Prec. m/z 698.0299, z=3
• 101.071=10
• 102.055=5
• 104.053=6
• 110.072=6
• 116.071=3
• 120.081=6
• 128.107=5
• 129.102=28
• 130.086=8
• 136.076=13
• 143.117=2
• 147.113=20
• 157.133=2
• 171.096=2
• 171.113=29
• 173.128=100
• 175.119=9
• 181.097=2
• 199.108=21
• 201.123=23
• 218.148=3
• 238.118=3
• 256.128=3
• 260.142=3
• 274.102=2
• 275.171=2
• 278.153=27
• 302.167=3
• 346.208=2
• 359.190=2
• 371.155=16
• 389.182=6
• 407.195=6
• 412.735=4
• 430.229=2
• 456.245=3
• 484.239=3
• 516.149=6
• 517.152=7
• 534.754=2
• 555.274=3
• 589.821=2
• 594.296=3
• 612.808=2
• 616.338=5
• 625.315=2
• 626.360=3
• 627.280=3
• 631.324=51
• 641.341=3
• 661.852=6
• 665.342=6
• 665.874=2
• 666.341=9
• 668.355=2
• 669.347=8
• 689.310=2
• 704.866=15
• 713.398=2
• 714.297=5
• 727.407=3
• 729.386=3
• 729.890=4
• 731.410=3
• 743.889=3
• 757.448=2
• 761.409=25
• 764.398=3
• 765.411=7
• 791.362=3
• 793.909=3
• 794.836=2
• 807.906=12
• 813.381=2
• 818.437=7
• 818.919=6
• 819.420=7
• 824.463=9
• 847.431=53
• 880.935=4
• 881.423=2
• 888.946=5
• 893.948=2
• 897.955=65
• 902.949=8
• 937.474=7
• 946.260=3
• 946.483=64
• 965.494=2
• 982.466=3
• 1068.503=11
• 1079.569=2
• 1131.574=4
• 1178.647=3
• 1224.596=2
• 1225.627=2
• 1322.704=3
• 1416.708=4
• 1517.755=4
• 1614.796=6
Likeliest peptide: TVPTGDLALRPGTVSGYEMK (prob. 99%)
PTMs: none
Molecular formula: C91H150N24O30S
Share of listed intensity explained: 74%
Backbone bonds with an ion: 15 of 19
Taxon: Mus musculus
Residues whose order the peaks leave open: T1-V2, P11-G12, V14-S15, G16-Y17
Peaks accounted for: {"Imm-E": 102.06, "Imm-M": 104.05, "y1-H2O+": 129.10, "y1-NH3+": 130.09, "Imm-Y": 136.08, "y1+": 147.11, "internal-PT-CO": 171.11, "a2+": 173.13, "internal-PT-H2O": 181.10, "internal-PT": 199.11, "b2+": 201.12, "internal-PTG-H2O": 238.12, "internal-PTG": 256.13, "y2-H2O+": 260.14, "internal-TGD": 274.10, "y2+": 278.15, "internal-PTGD": 371.16, "y3-H2O+": 389.18, "y3+": 407.20, "b5+": 456.25, "internal-PTGDL": 484.24, "y10++": 534.75, "internal-PTGDLA": 555.27, "y11++": 612.81, "y5+": 627.28, "y18+++": 631.32, "b7-H2O+": 666.34, "y12++": 669.35, "y13++": 704.87, "y14++": 761.41, "y7+": 813.38, "y15++": 818.92, "y15++ isotope": 819.42, "y16++": 847.43, "y17-H2O++": 888.95, "y17++": 897.96, "y18-H2O++": 937.47, "y18++": 946.48, "y10+": 1068.50, "b12+": 1178.65, "y11+": 1224.60}

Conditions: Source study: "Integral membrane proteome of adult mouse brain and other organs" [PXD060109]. Sampled organism(s): Mus musculus. Sample details: genotype: wild type; material: skeletal muscle; extract: integral membrane fraction (carbonate-extracted); time: adult. Digestion of the proteins employed trypsin.